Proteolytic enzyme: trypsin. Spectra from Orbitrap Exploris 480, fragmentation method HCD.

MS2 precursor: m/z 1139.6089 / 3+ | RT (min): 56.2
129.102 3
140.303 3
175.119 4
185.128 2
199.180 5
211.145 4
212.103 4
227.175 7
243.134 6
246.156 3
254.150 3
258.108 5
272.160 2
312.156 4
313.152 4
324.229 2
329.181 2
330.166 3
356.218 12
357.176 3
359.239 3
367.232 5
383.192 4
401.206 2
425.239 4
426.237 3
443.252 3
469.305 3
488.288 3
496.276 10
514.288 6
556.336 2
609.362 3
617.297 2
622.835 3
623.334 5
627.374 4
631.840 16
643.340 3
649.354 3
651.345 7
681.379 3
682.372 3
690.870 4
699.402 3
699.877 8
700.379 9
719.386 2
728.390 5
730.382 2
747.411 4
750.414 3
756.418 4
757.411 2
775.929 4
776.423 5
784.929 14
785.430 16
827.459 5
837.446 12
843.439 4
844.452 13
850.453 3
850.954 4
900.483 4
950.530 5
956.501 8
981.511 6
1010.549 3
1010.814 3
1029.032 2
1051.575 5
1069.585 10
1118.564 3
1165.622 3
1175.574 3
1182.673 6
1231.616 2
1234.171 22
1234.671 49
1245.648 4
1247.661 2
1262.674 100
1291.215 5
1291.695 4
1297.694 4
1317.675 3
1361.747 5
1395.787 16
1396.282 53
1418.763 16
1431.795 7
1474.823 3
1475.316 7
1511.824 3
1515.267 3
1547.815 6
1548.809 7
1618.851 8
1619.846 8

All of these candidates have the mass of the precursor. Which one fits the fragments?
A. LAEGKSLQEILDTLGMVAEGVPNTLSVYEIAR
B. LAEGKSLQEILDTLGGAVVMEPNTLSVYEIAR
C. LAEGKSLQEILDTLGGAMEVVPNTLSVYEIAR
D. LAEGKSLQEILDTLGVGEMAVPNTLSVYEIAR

LAEGKSLQEILDTLGMVAEGVPNTLSVYEIAR, choice A. Series b and y, matched ions: 30 for A, 24 for B, 26 for C and 26 for D.

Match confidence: near certain, 99%
Matched peaks: 175.12: y1+, 185.13: b2+, 199.18: int(IL-CO), 212.10: int(PN), 227.18: int(IL), 243.13: int(EI), 246.16: y2+, 254.15: int(GVP), 258.11: int(QE), 272.16: int(TLG), 312.16: int(LDT-H2O), 313.15: int(PNT), 329.18: int(SLQ), 330.17: int(LDT), 356.22: int(EIL), 357.18: int(VAEG), 359.24: y3+, 383.19: int(EGVP), 426.24: int(PNTL), 443.25: int(ILDT), 488.29: y4+, 622.84: y11-H2O++, 623.33: y11-NH3++, 631.84: y11++, 649.35: b12++, 651.35: y5+, 681.38: y12++, 682.37: b7-NH3+, 690.87: b13-H2O++, 699.40: b7+, 699.88: b13++, 700.38: b13++ M+1, 747.41: b14-H2O++, 750.41: y6+, 756.42: b14++, 775.93: b15-H2O++, 776.42: b15-NH3++, 784.93: b15++, 785.43: b15++ M+1, 827.46: b8+, 837.45: y7+, 850.45: b16++, 850.95: y16-NH3++, 950.53: y8+, 956.50: b9+, 1051.58: y9+, 1069.59: b10+, 1165.62: y10+, 1182.67: b11+, 1245.65: y11-NH3+, 1262.67: y11+, 1297.69: b12+, 1361.75: y12+, 1418.76: y13+, 1511.82: b14+, 1547.82: y14+, 1548.81: y14+ M+1, 1618.85: y15+, 1619.85: y15+ M+1